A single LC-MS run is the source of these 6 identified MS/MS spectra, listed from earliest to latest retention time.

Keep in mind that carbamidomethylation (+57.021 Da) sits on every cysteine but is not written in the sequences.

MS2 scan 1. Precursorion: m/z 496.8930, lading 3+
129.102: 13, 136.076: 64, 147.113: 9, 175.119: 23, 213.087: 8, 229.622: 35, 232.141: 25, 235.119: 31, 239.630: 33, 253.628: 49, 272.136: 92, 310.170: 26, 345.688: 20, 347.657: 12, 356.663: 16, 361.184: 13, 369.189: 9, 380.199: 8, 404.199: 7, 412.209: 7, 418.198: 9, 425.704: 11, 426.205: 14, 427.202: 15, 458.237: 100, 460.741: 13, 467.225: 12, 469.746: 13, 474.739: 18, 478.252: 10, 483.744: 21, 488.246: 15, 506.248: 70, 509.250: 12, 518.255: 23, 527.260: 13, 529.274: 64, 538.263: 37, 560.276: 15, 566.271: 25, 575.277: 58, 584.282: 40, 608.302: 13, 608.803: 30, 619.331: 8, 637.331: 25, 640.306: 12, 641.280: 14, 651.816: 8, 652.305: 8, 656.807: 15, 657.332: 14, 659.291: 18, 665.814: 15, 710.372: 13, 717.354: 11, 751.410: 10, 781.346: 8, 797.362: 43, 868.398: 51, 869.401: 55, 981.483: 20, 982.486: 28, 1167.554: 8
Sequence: GHTQHFEDAFSGR (probable)
Formula: C64H89N21O21
Monoisotopic mass: 1487.6542 Da
Fragment annotation: y1 (175.119), y2 (232.141), y6 (652.305), y7 (781.346)
Probable co-eluting peptide: RDPHLACVAYER (3+, m/z 496.25): b2 (272.136), b3 (369.189), y3 (467.225), b4 (506.248), y4 (538.263), b5 (619.331), y5 (637.331), y6 (797.362), y7 (868.398), y8 (981.483)

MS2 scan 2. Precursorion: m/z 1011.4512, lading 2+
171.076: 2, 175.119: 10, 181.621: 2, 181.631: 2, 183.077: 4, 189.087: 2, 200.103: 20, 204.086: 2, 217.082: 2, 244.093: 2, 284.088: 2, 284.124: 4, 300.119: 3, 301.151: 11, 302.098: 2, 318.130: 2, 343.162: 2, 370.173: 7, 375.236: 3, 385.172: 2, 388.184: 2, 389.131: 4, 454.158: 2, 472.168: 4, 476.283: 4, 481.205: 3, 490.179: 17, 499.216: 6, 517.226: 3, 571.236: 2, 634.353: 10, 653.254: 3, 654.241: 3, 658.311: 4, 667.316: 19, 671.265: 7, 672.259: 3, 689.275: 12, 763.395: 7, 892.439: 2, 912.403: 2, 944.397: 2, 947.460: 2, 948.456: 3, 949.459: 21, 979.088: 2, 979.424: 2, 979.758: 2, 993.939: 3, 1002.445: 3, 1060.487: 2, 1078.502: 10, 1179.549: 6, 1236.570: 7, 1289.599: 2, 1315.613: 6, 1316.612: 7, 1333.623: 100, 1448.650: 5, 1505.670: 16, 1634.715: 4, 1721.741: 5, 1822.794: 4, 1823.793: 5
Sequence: AQTSEGDPGTEGEEGTTTVR (secure)
Formula: C79H128N24O38
Monoisotopic mass: 2020.8821 Da
Fragment annotation: y1 (175.119), y3 (375.236), y4 (476.283), y6 (634.353), y7 (763.395), y8 (892.439), y9 (949.459), y10 (1078.502), y11 (1179.549), y12 (1236.570), y13 (1333.623), y13 2+ (667.316), y14 (1448.650), y15 (1505.670), y16 (1634.715), y17 (1721.741), y18 (1822.794), b2 (200.103), b3 (301.151), b4 (388.184), b5 (517.226), b7 (689.275), b10 (944.397), y10-H2O (1060.487), y13-H2O (1315.613), y13-H2O 2+ (658.311), b2-NH3 (183.077), b3-NH3 (284.124), b4-H2O (370.173), b5-H2O (499.216), b7-H2O (671.265), parent-H2O 2+ (1002.445), TS-H2O internal (171.076), TS internal (189.087), SE internal (217.082), EGD-H2O internal (284.088), TSE-H2O internal (300.119), EGD internal (302.098), TSE internal (318.130), PGTE internal (385.172), SEGD internal (389.131), PGTEGE internal (571.236), y13-H2O iso1 (1316.612), y18 iso1 (1823.793)

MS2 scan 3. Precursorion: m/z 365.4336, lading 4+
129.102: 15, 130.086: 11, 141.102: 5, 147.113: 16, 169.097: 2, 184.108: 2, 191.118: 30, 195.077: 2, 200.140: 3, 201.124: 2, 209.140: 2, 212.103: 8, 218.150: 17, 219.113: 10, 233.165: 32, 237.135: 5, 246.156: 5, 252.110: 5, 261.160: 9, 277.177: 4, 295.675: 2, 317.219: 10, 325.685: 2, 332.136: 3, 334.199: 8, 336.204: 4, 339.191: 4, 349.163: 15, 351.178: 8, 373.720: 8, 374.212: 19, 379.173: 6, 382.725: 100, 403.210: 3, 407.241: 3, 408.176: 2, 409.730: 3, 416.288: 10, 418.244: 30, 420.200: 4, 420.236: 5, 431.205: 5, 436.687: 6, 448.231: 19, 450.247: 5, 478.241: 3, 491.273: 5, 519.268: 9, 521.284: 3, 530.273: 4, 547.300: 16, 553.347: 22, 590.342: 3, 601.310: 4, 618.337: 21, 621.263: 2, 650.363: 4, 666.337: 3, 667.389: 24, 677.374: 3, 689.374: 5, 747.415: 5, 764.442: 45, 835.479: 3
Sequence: YRADDHGGLDLAR (probable)
Formula: C61H95N21O21
Monoisotopic mass: 1457.7011 Da
Fragment annotation: y2 (246.156), b5 (621.263), b7 2+ (408.176), b8 2+ (436.687)
Probable co-eluting peptide: IFAPNHVVAK (3+, m/z 365.88): y1 (147.113), y2 (218.150), b2 (261.160), y3 (317.219), y4 (416.288), y5 (553.347), y6 (667.389), y7 (764.442), y8 (835.479)

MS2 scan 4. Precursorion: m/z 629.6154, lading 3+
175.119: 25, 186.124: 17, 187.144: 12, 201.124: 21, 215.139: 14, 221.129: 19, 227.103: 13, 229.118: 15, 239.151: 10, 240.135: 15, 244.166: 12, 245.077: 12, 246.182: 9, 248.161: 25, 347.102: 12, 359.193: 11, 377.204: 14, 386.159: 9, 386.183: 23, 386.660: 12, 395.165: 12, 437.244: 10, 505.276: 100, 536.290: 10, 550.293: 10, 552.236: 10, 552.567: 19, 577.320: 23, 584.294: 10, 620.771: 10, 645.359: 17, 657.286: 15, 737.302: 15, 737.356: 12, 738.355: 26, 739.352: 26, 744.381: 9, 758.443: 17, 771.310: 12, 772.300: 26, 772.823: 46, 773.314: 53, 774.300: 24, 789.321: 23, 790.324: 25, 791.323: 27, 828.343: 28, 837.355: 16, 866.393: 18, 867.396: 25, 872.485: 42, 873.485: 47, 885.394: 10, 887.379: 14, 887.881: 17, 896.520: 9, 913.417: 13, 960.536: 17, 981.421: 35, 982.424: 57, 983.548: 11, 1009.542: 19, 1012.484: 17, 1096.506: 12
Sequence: LTQACMEGHDFHEGVR (probable)
Formula: C78H119N25O26S2
Monoisotopic mass: 1885.8200 Da
Taxon: Cricetulus griseus
Fragment annotation: y1 (175.119), y6 (744.381), y11 2+ (657.286), y12 2+ (737.302), y13 2+ (772.823), y15 2+ (887.379), b2 (215.139), y14-NH3 2+ (828.343), a2 (187.144), y15 2+ iso1 (887.881)
Probable co-eluting peptide: QKGECADIDECSLETK (3+, m/z 628.28): y2 (248.161), y3 (377.204), y5 (577.320), b7 (789.321), y7 (866.393), y8 (981.421)

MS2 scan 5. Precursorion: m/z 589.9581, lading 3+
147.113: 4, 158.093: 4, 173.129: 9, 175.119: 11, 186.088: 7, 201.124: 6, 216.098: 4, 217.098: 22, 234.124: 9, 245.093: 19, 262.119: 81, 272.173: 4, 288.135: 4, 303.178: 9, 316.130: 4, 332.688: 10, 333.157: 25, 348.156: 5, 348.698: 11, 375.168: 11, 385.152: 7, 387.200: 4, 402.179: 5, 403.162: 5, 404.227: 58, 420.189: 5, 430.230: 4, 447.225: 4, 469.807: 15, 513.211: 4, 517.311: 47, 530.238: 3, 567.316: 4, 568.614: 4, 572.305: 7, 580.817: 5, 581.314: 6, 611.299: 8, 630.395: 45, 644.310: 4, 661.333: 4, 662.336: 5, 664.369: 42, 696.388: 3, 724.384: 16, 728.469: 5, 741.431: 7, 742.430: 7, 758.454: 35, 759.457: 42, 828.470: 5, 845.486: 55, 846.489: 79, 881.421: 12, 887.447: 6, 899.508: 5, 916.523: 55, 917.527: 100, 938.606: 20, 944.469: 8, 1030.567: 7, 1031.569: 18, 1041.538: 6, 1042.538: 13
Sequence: SLLHCIYGCPSYVAK (probable)
Formula: C79H122N20O22S2
Monoisotopic mass: 1766.8484 Da
Taxon: Cricetulus griseus
Fragment annotation: y1 (147.113), y5 (567.316), y6 (664.369), y6 2+ (332.688), y8 (881.421), b2 (201.124), b5 (611.299), b6 (724.384), b7 (887.447), b8 (944.469), a2 (173.129), a6 (696.388)
Probable co-eluting peptide: FNASQLITQR (2+, m/z 589.32): y1 (175.119), b2 (262.119), y2 (303.178), b3 (333.157), y3 (404.227), b4 (420.189), y4 (517.311), y5 (630.395), b6 (661.333), y6 (758.454), y7 (845.486), y8 (916.523), y9 (1030.567)

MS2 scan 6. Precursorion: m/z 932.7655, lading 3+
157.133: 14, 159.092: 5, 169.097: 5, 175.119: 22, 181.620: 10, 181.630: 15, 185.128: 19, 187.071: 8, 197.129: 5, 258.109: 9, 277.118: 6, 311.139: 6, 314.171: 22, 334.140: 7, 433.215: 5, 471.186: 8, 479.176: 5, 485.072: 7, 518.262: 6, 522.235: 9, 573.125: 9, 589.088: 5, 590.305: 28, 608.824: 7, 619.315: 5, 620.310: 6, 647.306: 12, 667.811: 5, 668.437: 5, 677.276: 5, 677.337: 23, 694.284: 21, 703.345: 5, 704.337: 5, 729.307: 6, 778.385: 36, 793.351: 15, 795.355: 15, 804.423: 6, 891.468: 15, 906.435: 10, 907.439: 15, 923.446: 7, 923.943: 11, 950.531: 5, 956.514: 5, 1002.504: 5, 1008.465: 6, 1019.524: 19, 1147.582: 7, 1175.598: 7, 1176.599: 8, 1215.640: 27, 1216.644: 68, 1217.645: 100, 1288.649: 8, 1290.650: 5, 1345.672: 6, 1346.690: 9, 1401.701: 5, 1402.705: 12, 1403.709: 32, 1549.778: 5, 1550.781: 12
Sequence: GSSTADNLYVTDFDYQQITSPGFNR (probable)
Formula: C122H178N32O44
Monoisotopic mass: 2795.2675 Da
Taxon: Cricetulus griseus
Fragment annotation: y1 (175.119), y5 (590.305), y6 (677.337), y7 (778.385), y8 (891.468), y9 (1019.524), y10 (1147.582), b10 (1008.465), y9-NH3 (1002.504), y12-H2O 2+ (704.337), b8-NH3 (729.307), TDFD internal (479.176)
Probable co-eluting peptide: ALEFGEPVLLVGDTGCGK (2+, m/z 931.48): b2 (185.128), b3 (314.171), b5 (518.262), y5 (522.235), b6 (647.306), y7 (694.284), y8 (793.351), y9 (906.435), b9 (956.514), y12 (1215.640), y14 (1401.701)

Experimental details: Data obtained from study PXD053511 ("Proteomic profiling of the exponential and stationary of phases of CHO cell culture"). The biological source of the sample is Cricetulus griseus. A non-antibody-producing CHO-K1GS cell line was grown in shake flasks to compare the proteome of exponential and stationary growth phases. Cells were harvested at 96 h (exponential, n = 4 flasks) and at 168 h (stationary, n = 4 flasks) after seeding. The proteins were cleaved with trypsin. Spectra from Orbitrap Eclipse, fragmentation method HCD.